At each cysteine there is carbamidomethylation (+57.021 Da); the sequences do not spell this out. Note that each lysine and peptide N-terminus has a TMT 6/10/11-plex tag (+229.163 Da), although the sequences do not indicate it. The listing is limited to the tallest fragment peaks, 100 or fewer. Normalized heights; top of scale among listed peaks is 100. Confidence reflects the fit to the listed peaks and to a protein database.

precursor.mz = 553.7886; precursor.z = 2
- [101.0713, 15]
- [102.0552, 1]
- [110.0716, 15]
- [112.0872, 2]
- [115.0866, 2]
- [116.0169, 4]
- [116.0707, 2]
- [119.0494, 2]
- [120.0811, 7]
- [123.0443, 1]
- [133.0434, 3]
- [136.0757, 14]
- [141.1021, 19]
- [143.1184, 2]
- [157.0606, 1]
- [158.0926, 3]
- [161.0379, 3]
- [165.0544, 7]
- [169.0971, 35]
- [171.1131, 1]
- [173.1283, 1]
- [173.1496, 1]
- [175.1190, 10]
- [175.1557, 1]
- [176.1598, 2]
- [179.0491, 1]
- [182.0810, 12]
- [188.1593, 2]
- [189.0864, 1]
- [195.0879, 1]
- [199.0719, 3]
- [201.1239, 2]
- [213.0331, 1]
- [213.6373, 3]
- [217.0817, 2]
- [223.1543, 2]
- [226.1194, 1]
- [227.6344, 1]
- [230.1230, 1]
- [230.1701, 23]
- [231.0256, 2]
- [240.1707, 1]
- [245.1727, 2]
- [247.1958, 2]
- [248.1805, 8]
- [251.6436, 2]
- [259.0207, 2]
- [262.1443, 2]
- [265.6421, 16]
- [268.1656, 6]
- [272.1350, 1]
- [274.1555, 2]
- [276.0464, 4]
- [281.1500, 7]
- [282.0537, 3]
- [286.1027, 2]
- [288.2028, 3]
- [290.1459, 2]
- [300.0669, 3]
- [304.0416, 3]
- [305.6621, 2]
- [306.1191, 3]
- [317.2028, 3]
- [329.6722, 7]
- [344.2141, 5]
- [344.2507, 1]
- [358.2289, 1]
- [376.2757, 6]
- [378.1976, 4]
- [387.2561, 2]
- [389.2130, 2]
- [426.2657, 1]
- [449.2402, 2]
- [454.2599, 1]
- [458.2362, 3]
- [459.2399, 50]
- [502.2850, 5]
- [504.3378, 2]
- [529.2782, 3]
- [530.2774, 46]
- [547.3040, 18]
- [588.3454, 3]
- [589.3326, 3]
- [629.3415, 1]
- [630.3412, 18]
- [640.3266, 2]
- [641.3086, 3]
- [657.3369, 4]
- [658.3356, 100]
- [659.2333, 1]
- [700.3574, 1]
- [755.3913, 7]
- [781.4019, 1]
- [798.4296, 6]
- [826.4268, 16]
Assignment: NDAQPAVY
Confidence in the match: high
Elemental formula: C46[13C]4H76N11[15N]O16
Mass error: +1.8 ppm
Intensity explained: 64%
Bonds covered: 7 of 7
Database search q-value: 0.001
Residues whose order the peaks leave open: none
Annotated peaks: imm(Q) = 101.07, imm(Y) = 136.08, PA-CO internal = 141.10, AV-CO internal = 143.12, PA internal = 169.10, AV internal = 171.11, y1 = 182.08, QP internal = 226.12, cleaved tag = 230.17, PAV internal = 268.17, y2 = 281.15, b1 = 344.21, y4 = 449.24, b2 = 459.24, a3 = 502.29, b3 = 530.28, a4 = 630.34, b4-H2O = 640.33, b4-NH3 = 641.31, b4 = 658.34, b5 = 755.39, a6 = 798.43, b6 = 826.43

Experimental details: Sample from Canis lupus familiaris. Plasma proteome profiles of dogs with pyometra, a uterine inflammatory disease from secondary bacterial infection, were compared with clinically healthy dogs. Six healthy and six affected bitches were analysed with TMT sixplex labelling, with a pooled internal standard in each set. Lithium-heparin plasma; BCA, reduction (DTT), alkylation (IAA), acetone precipitation, trypsin digestion; TMT sixplex labelling with pooled internal standard at 126; nanoLC C18 50 cm, 120 min gradient; Q Exactive Plus DDA Top8 positive mode, HCD. The sample: material: blood plasma. Digestion of the proteins employed trypsin. Measurements were performed with Q Exactive Plus as the instrument.